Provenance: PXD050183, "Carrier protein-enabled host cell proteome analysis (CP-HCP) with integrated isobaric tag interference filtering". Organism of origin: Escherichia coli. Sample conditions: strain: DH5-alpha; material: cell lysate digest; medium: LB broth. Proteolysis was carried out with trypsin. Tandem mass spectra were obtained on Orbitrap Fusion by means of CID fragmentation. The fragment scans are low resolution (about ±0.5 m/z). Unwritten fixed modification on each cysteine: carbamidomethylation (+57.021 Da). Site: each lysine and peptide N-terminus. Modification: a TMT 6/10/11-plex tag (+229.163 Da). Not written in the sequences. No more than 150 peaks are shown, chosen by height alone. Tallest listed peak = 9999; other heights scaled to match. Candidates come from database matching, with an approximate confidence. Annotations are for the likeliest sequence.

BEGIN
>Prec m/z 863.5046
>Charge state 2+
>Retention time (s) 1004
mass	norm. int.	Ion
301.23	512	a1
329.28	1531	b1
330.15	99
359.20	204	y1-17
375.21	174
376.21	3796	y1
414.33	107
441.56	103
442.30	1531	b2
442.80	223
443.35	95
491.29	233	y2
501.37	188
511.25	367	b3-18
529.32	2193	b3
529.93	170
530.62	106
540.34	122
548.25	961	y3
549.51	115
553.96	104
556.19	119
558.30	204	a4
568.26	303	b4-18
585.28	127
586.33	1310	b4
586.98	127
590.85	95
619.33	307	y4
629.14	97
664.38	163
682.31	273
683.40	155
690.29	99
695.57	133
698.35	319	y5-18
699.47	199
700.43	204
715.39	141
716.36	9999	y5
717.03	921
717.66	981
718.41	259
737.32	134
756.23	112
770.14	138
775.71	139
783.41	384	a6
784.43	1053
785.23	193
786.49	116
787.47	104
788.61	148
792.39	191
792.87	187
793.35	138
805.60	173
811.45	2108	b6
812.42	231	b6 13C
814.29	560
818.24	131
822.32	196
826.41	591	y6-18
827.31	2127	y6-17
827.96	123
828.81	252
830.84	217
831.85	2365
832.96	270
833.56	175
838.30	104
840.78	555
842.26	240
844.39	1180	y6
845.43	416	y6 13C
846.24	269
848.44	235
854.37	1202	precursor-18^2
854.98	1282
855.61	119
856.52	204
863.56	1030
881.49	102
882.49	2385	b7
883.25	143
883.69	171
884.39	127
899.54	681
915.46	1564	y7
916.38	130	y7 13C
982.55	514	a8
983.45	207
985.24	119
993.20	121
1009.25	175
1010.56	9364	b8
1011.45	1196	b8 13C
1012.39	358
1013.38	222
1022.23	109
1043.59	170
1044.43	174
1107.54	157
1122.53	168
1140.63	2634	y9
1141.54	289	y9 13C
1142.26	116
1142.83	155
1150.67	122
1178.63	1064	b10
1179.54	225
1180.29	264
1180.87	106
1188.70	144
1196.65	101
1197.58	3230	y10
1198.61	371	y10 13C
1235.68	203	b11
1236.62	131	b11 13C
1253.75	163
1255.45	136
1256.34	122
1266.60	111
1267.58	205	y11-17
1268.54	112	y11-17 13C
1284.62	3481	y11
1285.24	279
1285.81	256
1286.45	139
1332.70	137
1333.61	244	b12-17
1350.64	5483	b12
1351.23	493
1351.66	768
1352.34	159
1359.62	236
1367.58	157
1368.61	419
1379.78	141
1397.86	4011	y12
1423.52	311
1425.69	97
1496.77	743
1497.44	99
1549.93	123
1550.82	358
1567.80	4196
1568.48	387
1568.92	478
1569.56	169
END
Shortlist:
  VLSGPQAQPAGDK	near certain, 99%
Modifications: only the fixed ones
Precursor error: +6.9 ppm
Intensity explained: 68%
Backbone bonds with an ion: 11 of 12
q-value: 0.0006
Protein: 6-phosphogluconate dehydrogenase, decarboxylating (gnd, P00350)
Protein positions: 302-314
Taxon: Escherichia coli
Precursor neutral mass: 1724.995 Da
Stretches of unproven order: P5-Q6